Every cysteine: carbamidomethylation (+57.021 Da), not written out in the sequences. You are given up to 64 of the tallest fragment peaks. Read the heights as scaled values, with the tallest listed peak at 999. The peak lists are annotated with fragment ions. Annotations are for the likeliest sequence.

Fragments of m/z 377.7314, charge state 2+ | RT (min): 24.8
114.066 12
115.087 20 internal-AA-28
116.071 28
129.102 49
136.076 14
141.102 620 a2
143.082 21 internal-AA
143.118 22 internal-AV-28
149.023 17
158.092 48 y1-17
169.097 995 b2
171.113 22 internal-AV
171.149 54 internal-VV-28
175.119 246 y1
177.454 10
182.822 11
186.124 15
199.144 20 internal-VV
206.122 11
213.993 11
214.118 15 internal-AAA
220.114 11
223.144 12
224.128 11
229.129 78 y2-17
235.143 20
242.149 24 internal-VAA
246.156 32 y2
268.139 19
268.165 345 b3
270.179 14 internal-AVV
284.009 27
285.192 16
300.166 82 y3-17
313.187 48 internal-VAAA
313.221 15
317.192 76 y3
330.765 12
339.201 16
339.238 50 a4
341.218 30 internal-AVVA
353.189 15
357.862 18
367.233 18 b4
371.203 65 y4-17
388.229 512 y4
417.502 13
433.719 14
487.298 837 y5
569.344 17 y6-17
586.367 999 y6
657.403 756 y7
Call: PAVVAAAR [confident, 99%]
Chemical formula: C33H59N11O9
Calculated monoisotopic mass: 753.4497 Da
Measured neutral mass: 753.448 Da

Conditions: This one is from Homo sapiens. Tandem mass spectra were obtained by HCD.